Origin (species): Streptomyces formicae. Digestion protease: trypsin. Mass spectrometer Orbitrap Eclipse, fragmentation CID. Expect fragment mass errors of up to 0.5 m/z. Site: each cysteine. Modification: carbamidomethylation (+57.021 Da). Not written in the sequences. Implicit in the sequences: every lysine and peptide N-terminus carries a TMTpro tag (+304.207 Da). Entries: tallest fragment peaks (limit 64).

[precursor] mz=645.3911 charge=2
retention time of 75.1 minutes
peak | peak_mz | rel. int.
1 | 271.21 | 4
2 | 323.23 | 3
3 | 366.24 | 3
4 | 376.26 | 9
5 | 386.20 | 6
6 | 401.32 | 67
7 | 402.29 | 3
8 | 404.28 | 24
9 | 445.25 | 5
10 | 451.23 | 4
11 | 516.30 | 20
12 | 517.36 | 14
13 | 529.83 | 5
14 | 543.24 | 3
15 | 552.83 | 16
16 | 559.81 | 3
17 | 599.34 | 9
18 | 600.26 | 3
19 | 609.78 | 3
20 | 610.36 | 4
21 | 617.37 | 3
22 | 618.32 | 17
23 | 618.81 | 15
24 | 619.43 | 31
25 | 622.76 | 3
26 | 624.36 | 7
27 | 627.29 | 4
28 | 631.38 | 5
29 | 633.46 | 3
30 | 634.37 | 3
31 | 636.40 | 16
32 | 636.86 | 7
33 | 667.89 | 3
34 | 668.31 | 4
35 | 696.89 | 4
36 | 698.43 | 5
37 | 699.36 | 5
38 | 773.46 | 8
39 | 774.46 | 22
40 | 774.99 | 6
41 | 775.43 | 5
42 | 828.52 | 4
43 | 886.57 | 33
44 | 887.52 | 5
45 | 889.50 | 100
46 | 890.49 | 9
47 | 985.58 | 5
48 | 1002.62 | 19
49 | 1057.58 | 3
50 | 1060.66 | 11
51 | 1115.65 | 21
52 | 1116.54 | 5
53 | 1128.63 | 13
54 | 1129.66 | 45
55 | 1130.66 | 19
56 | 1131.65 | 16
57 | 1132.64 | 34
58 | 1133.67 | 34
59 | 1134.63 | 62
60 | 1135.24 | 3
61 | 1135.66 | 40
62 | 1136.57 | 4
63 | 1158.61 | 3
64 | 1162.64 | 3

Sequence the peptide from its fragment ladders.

Charge 2+ and m/z 645.3911 put the neutral mass of the precursor at 1288.768 Da.

y series, reading in from the C-terminus, initial value water plus a proton (19.018):
y? 401.32: +382.30 = a gap, not read here
y? 516.30: +114.98 = D
y? 773.46: +257.16 = a gap consistent with A + W, or C(+57.02) + P, or E + Q, or R + T
y? 886.57: +113.11 = L/I
The gap from the last y ion to the whole peptide (MH+) is 403.20, which corresponds to V with the terminal +304.21

b-ion series, N-terminus onward, starting at 1.007 (a proton):
b1 404.28: +403.27 = V with the terminal +304.21
b2 517.36: +113.08 = L/I
b4 774.46: +257.10 = a gap consistent with A + W, or C(+57.02) + P, or E + Q, or R + T
b5 889.50: +115.04 = D
b6 1002.62: +113.12 = L/I
b7 1115.65: +113.03 = L/I
Between the last b ion and the whole peptide (MH+ - H2O): 156.11 = R

These steps get as far as VL<gap 257.10>DLLR, leaving the gaps open. L stands for leucine or isoleucine, which have the same mass.

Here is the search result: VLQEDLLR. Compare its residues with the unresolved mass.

QE weighs 257.101, for the gap of 257.10.
Peptide mass: 1288.768 Da (calculated).

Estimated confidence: 99%
Interpreted peaks: 889.50 b5+; 401.32 y3+; 886.57 y7+; 404.28 b1+; 774.46 b4+; 1115.65 b7+; 516.30 y4+; 1002.62 b6+; 636.40 precursor-H2O++; 517.36 b2+; 890.49 b5+ isotope; 376.26 a1+; 773.46 y6+; 887.52 y7+ isotope; 985.58 b6-NH3+; 1116.54 b7+ isotope; 271.21 y2-NH3+; 617.37 a3+; 402.29 y3+ isotope; 323.23 y5++